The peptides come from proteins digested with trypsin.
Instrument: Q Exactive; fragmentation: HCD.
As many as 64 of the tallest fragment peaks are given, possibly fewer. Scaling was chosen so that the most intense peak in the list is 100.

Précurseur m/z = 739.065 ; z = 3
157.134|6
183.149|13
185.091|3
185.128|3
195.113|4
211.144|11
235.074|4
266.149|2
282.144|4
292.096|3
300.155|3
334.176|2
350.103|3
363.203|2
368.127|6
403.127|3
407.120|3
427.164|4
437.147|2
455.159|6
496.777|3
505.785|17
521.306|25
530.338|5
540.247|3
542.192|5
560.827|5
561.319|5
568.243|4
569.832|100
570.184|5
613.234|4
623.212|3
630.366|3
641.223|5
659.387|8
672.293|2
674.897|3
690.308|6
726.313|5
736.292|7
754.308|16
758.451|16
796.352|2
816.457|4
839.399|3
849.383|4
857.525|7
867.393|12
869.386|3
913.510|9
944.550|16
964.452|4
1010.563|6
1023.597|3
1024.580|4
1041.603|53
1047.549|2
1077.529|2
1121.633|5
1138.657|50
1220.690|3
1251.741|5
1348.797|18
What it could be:
- IADSM(+15.99)GYIPLPPSVVEQVRK (confidence 99%)
Molecular formula: C99H163N25O30S; Calculated mass: 2214.1718 Da; Intensity explained: 82%; Cleavages seen: 12 of 19; Residues the ladder does not order: I1-A2, S4-Y7, Q17-K20
Ion assignments: 530.338 y4; 659.387 y5; 758.451 y6; 857.525 y7; 944.550 y8; 1041.603 y9; 521.306 y9(2+); 1138.657 y10; 569.832 y10(2+); 1251.741 y11; 1348.797 y12; 674.897 y12(2+); 185.128 b2; 300.155 b3; 754.308 b7; 867.393 b8; 964.452 b9; 1077.529 b10; 1023.597 y9-H2O; 1024.580 y9-NH3; 1121.633 y10-NH3; 560.827 y10-H2O(2+); 561.319 y10-NH3(2+); 282.144 b3-H2O; 690.308 b7-CH4SO; 736.292 b7-H2O; 849.383 b8-H2O; 157.134 a2; 726.313 a7; 839.399 a8; 183.149 internal IP-CO; 185.091 internal PS; 195.113 internal PP; 211.144 internal IP; 235.074 internal SM(+15.99); 292.096 internal SM(+15.99)G; 334.176 internal GYI; 350.103 internal DSM(+15.99); 368.127 internal M(+15.99)GY; 407.120 internal DSM(+15.99)G; 455.159 internal SM(+15.99)GY